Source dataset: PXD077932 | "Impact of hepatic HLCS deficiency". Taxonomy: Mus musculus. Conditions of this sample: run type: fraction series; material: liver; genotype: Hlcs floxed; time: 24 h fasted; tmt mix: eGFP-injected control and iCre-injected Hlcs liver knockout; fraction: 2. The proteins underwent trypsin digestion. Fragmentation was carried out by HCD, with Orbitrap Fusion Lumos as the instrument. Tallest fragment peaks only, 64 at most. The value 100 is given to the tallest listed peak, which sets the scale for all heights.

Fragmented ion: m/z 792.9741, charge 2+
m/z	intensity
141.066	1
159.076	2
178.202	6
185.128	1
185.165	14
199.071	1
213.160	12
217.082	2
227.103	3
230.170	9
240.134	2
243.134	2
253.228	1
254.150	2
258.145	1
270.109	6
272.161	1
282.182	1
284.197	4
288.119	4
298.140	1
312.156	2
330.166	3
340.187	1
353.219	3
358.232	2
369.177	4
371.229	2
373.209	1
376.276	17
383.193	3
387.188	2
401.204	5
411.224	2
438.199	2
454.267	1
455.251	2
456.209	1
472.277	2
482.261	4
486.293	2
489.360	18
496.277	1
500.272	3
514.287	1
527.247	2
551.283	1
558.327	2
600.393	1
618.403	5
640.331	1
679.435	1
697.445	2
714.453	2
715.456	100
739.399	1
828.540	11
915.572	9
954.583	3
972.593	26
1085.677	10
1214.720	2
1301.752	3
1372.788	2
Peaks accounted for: 376.276 y1, 489.360 y2, 618.403 y3, 715.456 y4, 828.540 y5, 915.572 y6, 972.593 y7, 1085.677 y8, 1214.720 y9, 1301.752 y10, 1372.788 y11, 213.160 b2, 284.197 b3, 371.229 b4, 500.272 b5, 600.393 y3-H2O, 697.445 y4-H2O, 954.583 y7-H2O, 353.219 b4-H2O, 482.261 b5-H2O, 739.399 b8-H2O, 185.165 a2, 472.277 a5, 141.066 int(AS-H2O), 159.076 int(AS), 185.128 int(IA), 199.071 int(SE-H2O), 217.082 int(SE), 227.103 int(PE), 240.134 int(LGS-H2O), 243.134 int(EL), 254.150 int(IAS-H2O), 258.145 int(LGS), 270.109 int(ASE-H2O), 272.161 int(IAS), 288.119 int(ASE), 312.156 int(SEL-H2O), 330.166 int(SEL), 340.187 int(LPE), 387.188 int(SELG), 401.204 int(IASE), 230.170 cleaved tag
Peptide call: VIASELGSLPELK(tmt)
Match confidence: 99%
Molecular formula: C69[13C]4H126N15[15N]O22
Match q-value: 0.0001
Organism: Mus musculus
Observed mass: 1583.934 Da